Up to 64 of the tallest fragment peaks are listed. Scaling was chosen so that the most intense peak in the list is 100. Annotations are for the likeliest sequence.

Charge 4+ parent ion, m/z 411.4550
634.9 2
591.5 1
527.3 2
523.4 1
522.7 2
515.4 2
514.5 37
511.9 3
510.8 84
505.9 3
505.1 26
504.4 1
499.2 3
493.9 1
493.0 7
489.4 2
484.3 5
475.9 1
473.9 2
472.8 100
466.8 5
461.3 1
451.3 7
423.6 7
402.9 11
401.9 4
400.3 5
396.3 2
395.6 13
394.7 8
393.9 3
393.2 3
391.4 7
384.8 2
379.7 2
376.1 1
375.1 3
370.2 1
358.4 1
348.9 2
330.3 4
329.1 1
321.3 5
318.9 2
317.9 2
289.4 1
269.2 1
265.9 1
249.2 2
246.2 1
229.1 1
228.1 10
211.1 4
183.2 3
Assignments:
ion	m/z
y3	393.2
y11(2+)	634.9
y12(3+)	472.8
y13(3+)	510.8
b2	228.1
b9(2+)	493.0
b2-NH3	211.1
Putative peptide: LNFSHGKAEEHM(ox)AR
Probability: 0.99
Mods: oxidation on M12
Explained intensity: 51%
Bond coverage: 5 of 13
Neutral mass: 1641.791 Da

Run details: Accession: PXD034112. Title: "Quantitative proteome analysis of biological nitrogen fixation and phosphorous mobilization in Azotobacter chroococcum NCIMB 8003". Experimental condition: organism: Azotobacter chroococcum; strain: NCIMB 8003; material: cells. Digestion of the proteins employed trypsin. The instrument was Orbitrap Fusion, and the fragmentation method was CID. MS2 resolution: low (0.5 m/z tolerance).